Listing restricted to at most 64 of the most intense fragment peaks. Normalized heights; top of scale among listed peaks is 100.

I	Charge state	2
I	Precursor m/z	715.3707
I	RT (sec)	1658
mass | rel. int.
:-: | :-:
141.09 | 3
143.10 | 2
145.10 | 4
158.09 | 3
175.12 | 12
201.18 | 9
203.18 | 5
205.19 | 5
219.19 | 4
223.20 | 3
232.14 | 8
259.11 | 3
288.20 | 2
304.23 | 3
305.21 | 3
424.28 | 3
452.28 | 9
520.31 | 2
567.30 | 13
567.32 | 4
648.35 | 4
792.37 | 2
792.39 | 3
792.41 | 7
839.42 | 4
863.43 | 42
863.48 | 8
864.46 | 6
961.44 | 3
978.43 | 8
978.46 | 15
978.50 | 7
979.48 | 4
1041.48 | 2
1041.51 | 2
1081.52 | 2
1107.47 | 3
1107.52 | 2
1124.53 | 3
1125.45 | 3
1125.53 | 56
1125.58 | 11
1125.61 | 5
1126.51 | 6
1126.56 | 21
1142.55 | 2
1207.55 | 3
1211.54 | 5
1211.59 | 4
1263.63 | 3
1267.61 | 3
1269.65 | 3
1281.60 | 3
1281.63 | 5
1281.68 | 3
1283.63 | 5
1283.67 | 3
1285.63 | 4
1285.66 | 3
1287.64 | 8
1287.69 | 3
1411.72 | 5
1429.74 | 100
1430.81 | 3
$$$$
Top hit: [+304.2054]-FDAGSGMATIR, 0.99
Chemical formula: C54[13C]7H100N17[15N]O19S; Bond coverage: 8 of 10; From protein: Heparan sulfate proteoglycan 2 (HSPG2, A0ABI8AJX6); Protein positions: 3764-3774; Protein's organism: Felis catus
Marked peaks: 158.09 y1-NH3, 175.12 y1, 288.20 y2, 452.28 b1, 567.30 b2, 648.35 y6, 792.41 y8, 839.42 b6, 863.43 y9, 961.44 y10-NH3, 978.46 y10, 1041.51 b8, 1124.53 b9-H2O, 1142.55 b9, 1429.74 prec

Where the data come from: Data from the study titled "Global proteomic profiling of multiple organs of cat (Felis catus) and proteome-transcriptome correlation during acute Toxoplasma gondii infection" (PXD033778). The biological source of the sample is Felis catus. Sample conditions: time: 7 days post-infection. The peptides result from digestion with trypsin. The data come from TripleTOF 5600.